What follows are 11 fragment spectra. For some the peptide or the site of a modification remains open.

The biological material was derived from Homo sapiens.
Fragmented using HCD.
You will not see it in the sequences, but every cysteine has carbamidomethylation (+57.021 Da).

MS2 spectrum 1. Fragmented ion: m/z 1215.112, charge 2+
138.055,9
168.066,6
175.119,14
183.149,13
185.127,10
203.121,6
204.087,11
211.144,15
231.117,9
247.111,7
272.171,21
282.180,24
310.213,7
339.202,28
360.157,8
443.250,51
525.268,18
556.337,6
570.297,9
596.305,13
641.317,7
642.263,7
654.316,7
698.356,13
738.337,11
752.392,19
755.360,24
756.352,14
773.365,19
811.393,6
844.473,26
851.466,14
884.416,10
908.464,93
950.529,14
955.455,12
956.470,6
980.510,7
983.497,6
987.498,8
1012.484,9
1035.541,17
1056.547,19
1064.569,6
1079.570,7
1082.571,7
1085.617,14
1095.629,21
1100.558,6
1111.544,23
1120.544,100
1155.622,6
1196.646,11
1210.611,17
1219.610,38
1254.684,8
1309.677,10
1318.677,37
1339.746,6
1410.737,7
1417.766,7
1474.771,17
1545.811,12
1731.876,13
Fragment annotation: 175.119 [y1 +R], 908.464 [y8], 1120.544 [y10 +PD], 1219.610 [y11 +V], 1318.677 [y12 +V], 1417.766 [y13 +V], 1474.771 [y14 +G], 1545.811 [y15 +A], 1731.876 [y17 +GE], 1035.541 [y20^2 +PIQ], 231.117 [b2 +MV], 360.157 [b3 +E], 570.297 [b5 +PI], 698.356 [b6 +Q], 884.416 [b8 +GE], 955.455 [b9 +A], 1012.484 [b10 +G], 1111.544 [b11 +V], 1210.611 [b12 +V], 1309.677 [b13 +V], 844.473 [y8-CH4SO], 1056.547 [y10-CH4SO], 1155.622 [y11-CH4SO], 1254.684 [y12-CH4SO], 738.337 [b7-NH3], 203.121 [a2], 183.149 [int. PI-CO], 211.144 [int. PI], 339.202 [int. PIQ], 525.268 [int. PIQGE], 596.305 [int. PIQGEA]
Assignment: MVEPIQGEAGVVVPDPGYLM(ox)GVR
How sure: 0.99
Other contenders: none in contention

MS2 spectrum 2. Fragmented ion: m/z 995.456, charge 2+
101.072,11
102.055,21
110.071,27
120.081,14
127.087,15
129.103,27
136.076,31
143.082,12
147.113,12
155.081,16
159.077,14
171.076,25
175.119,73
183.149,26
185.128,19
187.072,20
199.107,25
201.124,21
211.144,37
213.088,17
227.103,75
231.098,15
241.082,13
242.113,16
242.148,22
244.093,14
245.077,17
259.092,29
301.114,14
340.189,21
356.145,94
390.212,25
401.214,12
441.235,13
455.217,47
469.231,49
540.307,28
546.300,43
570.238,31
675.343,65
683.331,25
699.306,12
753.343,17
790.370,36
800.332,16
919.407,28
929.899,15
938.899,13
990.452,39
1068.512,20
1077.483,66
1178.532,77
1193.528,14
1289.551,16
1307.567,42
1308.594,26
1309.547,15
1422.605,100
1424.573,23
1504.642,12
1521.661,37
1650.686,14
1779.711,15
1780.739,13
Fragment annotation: 175.119 [y1 +R], 390.212 [y3 +SQ], 546.300 [y5 +GV], 675.343 [y6 +E], 790.370 [y7 +D], 919.407 [y8 +E], 990.452 [y9 +A], 1077.483 [y10 +S], 1178.532 [y11 +T], 1307.567 [y12 +E], 1422.605 [y13 +D], 1521.661 [y14 +V], 1650.686 [y15 +E], 938.899 [y17^2 +PE], 211.144 [b2 +LP], 340.189 [b3 +E], 469.231 [b4 +E], 683.331 [b6 +VD], 1289.551 [y12-H2O], 1504.642 [y14-NH3], 929.899 [y17-H2O^2], 183.149 [a2], 441.235 [a4], 159.077 [int. SA], 187.072 [int. EG], 199.107 [int. PE-CO], 213.088 [int. ET-H2O], 227.103 [int. PE], 231.098 [int. ET], 241.082 [int. EE-H2O], 245.077 [int. DE], 259.092 [int. EE], 356.145 [int. PEE], 455.217 [int. PEEV], 570.238 [int. PEEVD], 101.072 [imm. Q], 102.055 [imm. E]
Assignment: LPEEVDETSAEDEGVSQR
How sure: 0.99
Other contenders: none in contention

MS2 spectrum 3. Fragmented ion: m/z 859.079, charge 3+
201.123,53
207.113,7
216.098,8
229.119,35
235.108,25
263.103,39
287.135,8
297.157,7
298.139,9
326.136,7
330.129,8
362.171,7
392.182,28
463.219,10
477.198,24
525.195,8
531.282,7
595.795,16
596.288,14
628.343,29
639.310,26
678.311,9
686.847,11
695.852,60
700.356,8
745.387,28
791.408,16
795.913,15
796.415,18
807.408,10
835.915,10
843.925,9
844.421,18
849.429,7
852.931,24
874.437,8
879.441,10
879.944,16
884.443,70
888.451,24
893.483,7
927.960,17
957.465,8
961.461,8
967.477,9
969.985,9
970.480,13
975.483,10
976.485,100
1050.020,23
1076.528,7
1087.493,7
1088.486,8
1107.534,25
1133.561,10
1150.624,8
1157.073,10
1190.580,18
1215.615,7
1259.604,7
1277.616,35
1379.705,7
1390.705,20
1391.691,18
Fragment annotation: 893.483 [y7], 1150.624 [y9 +KE], 807.408 [y14^2], 835.915 [y15^2 +G], 884.443 [y16^2 +P], 927.960 [y17^2 +S], 976.485 [y18^2 +P], 1050.020 [y19^2 +F], 1107.534 [y20^2 +D], 1157.073 [y21^2 +V], 263.103 [b2 +FD], 362.171 [b3 +V], 477.198 [b4 +D], 967.477 [y18-H2O^2], 235.108 [a2], 330.129 [int. DVD]
Assignment: FDVDFPSPGPHGGDKETYNNIIR
How sure: 0.99
Other contenders: none in contention

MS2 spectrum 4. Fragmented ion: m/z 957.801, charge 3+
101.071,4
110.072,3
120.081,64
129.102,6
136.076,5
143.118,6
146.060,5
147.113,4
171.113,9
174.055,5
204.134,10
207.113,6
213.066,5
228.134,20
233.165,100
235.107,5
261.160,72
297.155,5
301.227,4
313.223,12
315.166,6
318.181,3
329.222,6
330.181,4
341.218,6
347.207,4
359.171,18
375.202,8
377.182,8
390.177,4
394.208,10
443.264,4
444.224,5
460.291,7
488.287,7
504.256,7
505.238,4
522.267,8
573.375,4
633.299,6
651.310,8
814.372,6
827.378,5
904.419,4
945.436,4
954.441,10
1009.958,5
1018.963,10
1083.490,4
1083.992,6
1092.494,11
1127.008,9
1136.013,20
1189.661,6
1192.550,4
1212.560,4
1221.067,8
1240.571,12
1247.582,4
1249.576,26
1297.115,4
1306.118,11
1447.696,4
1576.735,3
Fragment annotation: 954.441 [y16^2], 1018.963 [y17^2 +E], 1092.494 [y18^2 +F], 1136.013 [y19^2 +S], 1192.550 [y20^2 +L], 1221.067 [y21^2 +G], 1249.576 [y22^2 +G], 1306.118 [y23^2 +I], 261.160 [b2 +LF], 488.287 [b5 +IGG], 945.436 [y16-H2O^2], 1009.958 [y17-H2O^2], 1083.490 [y18-H2O^2], 1083.992 [y18-NH3^2], 1127.008 [y19-H2O^2], 1212.560 [y21-NH3^2], 1240.571 [y22-H2O^2], 1297.115 [y23-H2O^2], 233.165 [a2], 460.291 [a5], 143.118 [int. IG-CO], 171.113 [int. IG], 207.113 [int. SF-CO], 228.134 [int. IGG], 235.107 [int. SF], 315.166 [int. GGLS], 318.181 [int. FIG], 341.218 [int. IGGL], 375.202 [int. FIGG], 110.072 [imm. H], 120.081 [imm. F]
Assignment: LFIGGLSFETTDESLRSHFEQ(deam)WGTL
How sure: 0.90
Other contenders: none in contention

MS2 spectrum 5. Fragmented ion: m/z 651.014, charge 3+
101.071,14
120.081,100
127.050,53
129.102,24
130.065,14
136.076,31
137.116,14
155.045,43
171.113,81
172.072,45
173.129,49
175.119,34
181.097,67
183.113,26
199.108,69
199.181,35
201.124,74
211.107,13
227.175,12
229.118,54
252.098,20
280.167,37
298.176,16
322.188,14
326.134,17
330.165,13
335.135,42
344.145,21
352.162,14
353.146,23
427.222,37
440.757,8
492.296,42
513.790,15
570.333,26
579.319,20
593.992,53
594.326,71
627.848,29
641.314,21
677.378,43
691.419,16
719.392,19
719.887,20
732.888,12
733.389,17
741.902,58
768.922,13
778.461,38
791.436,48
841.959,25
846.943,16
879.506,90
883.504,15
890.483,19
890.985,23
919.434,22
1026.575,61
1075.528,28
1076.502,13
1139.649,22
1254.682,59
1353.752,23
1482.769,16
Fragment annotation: 691.419 [y6], 778.461 [y7 +S], 879.506 [y8 +T], 1026.575 [y9 +F], 513.790 [y9^2], 1139.649 [y10 +L], 570.333 [y10^2], 1254.682 [y11 +D], 627.848 [y11^2], 1353.752 [y12 +V], 677.378 [y12^2], 741.902 [y13^2 +E], 791.436 [y14^2 +V], 841.959 [y15^2 +T], 890.483 [y16^2 +P], 593.992 [y16^3], 172.072 [b2 +GN], 732.888 [y13-H2O^2], 733.389 [y13-NH3^2], 155.045 [b2-NH3], 252.098 [b3-NH3], 352.162 [b4-H2O], 353.146 [b4-NH3], 171.113 [int. GL], 173.129 [int. TV-CO], 181.097 [int. PT-H2O], 183.113 [int. TV-H2O], 199.108 [int. PT], 201.124 [int. TV], 211.107 [int. VE-H2O], 229.118 [int. VE], 280.167 [int. PTV-H2O], 298.176 [int. PTV], 326.134 [int. EVD-H2O], 330.165 [int. TVE], 344.145 [int. EVD], 427.222 [int. PTVE], 641.314 [int. PTVEVD], 120.081 [imm. F], 594.326 [y16^3 isotope], 890.985 [y16^2 isotope]
Assignment: GNPTVEVDLFTSKGLFRA
How sure: 0.99
Other contenders: none in contention

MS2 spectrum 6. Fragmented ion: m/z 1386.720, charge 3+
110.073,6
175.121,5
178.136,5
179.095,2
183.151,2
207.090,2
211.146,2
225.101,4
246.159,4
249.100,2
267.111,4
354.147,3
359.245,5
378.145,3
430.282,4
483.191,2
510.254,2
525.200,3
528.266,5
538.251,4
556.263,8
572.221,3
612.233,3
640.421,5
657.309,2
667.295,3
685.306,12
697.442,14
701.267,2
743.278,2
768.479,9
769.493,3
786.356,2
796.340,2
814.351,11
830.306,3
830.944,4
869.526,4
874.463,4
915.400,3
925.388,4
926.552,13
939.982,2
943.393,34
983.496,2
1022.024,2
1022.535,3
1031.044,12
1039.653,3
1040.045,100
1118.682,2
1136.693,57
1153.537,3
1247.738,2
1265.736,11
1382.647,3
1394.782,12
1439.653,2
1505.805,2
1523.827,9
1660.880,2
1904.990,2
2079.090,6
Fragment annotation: 175.121 [y1 +R], 246.159 [y2 +A], 359.245 [y3 +L], 430.282 [y4 +A], 640.421 [y6 +PL], 697.442 [y7 +G], 768.479 [y8 +A], 869.526 [y9 +T], 926.552 [y10 +G], 1136.693 [y12 +PL], 1265.736 [y13 +E], 1394.782 [y14 +E], 1523.827 [y15 +E], 1660.880 [y16 +H], 830.944 [y16^2], 874.463 [y17^2 +S], 939.982 [y18^2 +M], 983.496 [y19^2 +S], 2079.090 [y20 +I], 1040.045 [y20^2], 1118.682 [y12-H2O], 1247.738 [y13-H2O], 1505.805 [y15-H2O], 1031.044 [y20-H2O^2], 183.151 [int. PL-CO], 207.090 [int. SH-H2O], 211.146 [int. PL], 225.101 [int. SH], 249.100 [int. HE-H2O], 267.111 [int. HE], 354.147 [int. SHE], 483.191 [int. SHEE], 525.200 [int. HEEE], 110.073 [imm. H]
Assignment: (ac)-QVLEKEMKAQEQRLGIRISMSHEEEPLGTAGPLALAR
How sure: 0.90
Other contenders: none in contention

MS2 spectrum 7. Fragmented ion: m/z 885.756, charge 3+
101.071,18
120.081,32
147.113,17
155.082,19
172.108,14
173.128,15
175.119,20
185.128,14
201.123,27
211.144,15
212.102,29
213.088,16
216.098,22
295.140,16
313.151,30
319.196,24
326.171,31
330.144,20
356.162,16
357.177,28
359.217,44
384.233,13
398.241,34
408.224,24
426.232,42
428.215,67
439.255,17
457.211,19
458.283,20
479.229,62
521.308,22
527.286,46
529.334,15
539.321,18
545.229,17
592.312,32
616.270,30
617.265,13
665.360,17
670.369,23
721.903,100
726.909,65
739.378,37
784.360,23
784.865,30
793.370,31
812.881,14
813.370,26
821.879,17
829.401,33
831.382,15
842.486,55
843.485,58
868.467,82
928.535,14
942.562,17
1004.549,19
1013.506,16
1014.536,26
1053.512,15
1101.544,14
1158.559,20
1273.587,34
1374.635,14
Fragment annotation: 147.113 [y1 +K], 319.196 [y3 +TA], 479.229 [y4 +C], 592.312 [y5 +I], 739.378 [y6 +F], 1101.544 [y9 +SQF], 1158.559 [y10 +G], 1273.587 [y11 +N(deam)], 1374.635 [y12 +T], 793.370 [y14^2 +PN], 821.879 [y15^2 +G], 313.151 [b4], 426.232 [b5 +I], 539.321 [b6 +L], 1013.506 [b11], 201.123 [y2-NH3], 784.360 [y14-H2O^2], 812.881 [y15-H2O^2], 813.370 [y15-NH3^2], 295.140 [b4-H2O], 408.224 [b5-H2O], 521.308 [b6-H2O], 1053.512 [b12-NH3], 398.241 [a5], 212.102 [int. GPG], 101.071 [imm. Q], 120.081 [imm. F], 784.865 [y14-H2O^2 isotope]
Assignment: TGPGILSMANAGPNTN(deam)GSQFFICTAK
How sure: 0.99
Other contenders: none in contention

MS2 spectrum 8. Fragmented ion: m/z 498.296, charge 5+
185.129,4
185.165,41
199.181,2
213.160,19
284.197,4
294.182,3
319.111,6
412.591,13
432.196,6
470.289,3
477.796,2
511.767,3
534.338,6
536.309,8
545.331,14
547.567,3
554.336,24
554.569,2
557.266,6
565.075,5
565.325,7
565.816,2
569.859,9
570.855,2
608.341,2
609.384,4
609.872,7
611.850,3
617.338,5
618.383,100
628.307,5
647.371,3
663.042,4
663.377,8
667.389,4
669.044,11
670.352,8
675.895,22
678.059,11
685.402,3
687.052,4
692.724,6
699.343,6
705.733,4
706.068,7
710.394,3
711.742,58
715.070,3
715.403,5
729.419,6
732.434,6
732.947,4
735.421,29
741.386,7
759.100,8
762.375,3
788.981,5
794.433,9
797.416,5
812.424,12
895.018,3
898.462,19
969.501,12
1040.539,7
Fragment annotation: 685.402 [y6], 477.796 [y8^2 +LR], 534.338 [y9^2 +L], 569.859 [y10^2 +A], 618.383 [y11^2 +P], 412.591 [y11^3], 675.895 [y12^2 +D], 732.434 [y13^2 +I], 788.981 [y14^2 +L], 895.018 [y16^2 +PD], 678.059 [y18^3 +SR], 711.742 [y19^3 +T], 735.421 [y20^3 +A], 759.100 [y21^3 +A], 213.160 [b2 +VL], 284.197 [b3 +A], 667.389 [y6-H2O], 609.872 [y11-NH3^2], 185.165 [a2], 185.129 [int. LA]
Assignment: VLAATSRPDLIDPALLRPGRLDK
How sure: 0.99
Other contenders: none in contention

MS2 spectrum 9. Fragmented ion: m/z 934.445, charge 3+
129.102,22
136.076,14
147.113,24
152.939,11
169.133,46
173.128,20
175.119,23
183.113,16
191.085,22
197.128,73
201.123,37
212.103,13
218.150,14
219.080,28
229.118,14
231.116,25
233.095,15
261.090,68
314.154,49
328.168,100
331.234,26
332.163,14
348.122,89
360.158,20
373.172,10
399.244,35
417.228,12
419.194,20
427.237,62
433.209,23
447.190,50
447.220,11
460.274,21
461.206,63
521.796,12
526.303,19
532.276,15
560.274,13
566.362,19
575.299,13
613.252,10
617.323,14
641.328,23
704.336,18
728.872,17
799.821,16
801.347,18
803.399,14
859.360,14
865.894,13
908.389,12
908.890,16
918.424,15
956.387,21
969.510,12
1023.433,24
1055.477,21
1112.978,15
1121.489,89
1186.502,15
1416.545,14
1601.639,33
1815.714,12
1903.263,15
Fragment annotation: 147.113 [y1 +K], 218.150 [y2 +A], 331.234 [y3 +L], 460.274 [y4 +E], 575.299 [y5 +D], 704.336 [y6 +E], 803.399 [y7 +V], 801.347 [y14^2], 201.123 [b2 +IS], 332.163 [b3 +M], 461.206 [b4 +E], 560.274 [b5 +V], 129.102 [y1-H2O], 183.113 [b2-H2O], 314.154 [b3-H2O], 173.128 [a2], 433.209 [a4], 532.276 [a5], 328.168 [int. PVM], 348.122 [int. SME], 360.158 [int. MEV], 427.237 [int. VPVM], 447.190 [int. SMEV], 526.303 [int. PVMVV]
Assignment: ISMEVPVMVVNGKDDMHDVEDELAK selected as M+1
How sure: 0.50
Other contenders: ISMEVPVMVVN(deam)GKDDMHDVEDELAK [0.40]

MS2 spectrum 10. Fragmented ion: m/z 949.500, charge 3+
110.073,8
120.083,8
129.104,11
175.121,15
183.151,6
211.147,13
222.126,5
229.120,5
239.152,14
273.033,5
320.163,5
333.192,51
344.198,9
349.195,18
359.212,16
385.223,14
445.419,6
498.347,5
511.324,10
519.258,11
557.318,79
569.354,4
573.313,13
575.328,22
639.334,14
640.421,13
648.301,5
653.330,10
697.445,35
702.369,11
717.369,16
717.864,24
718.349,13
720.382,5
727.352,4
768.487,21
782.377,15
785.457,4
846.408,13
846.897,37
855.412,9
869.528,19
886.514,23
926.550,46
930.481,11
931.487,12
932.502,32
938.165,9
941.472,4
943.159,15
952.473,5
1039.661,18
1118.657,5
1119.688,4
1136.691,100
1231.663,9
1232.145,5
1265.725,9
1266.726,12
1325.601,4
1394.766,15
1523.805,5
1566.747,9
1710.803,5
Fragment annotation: 175.121 [y1 +R], 640.421 [y6], 697.445 [y7 +G], 768.487 [y8 +A], 869.528 [y9 +T], 926.550 [y10 +G], 1136.691 [y12 +PL], 1265.725 [y13 +E], 1394.766 [y14 +E], 1523.805 [y15 +E], 855.412 [b14^2], 511.324 [y11-H2O^2], 1118.657 [y12-H2O], 717.369 [b12-H2O^2], 717.864 [b12-NH3^2], 846.408 [b14-H2O^2], 943.159 [precursor-H2O^3], 183.151 [int. PL-CO], 211.147 [int. PL], 110.073 [imm. H], 1266.726 [y13 isotope]
Assignment: (carb)-QRLGIRISMSHEEEPLGTAGPLALAR selected as M+1
How sure: 0.75
Other contenders: (carb)-Q(deam)RLGIRISMSHEEEPLGTAGPLALAR [0.15]

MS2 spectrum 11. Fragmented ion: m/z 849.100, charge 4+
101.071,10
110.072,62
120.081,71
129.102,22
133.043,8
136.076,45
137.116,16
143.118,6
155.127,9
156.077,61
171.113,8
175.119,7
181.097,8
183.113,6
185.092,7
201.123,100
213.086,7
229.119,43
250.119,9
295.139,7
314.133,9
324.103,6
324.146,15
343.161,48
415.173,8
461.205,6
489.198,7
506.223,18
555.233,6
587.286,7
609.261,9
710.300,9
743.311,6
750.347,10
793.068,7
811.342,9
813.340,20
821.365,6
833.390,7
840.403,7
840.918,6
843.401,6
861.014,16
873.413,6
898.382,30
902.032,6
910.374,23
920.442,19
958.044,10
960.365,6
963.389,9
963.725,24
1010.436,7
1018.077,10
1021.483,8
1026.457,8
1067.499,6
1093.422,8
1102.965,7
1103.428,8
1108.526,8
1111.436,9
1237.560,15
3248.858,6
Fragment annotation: 156.077 [y1 +H], 415.173 [y3 +CV], 609.261 [y5 +GH], 710.300 [y6 +T], 811.342 [y7 +T], 898.382 [y8 +S], 1026.457 [y9 +Q], 861.014 [y24^3], 963.389 [y26^3 +CF], 229.119 [b2 +DL], 343.161 [b3 +N], 506.223 [b4 +Y], 489.198 [b4-NH3], 201.123 [a2], 324.103 [int. YC], 101.071 [imm. Q], 110.072 [imm. H], 120.081 [imm. F], 133.043 [imm. C(cam)], 136.076 [imm. Y], 963.725 [y26^3 isotope]
Assignment: DLNYCFSGMSDHRYGDGGSTFQSTTGHCVH
How sure: 0.90
Other contenders: none in contention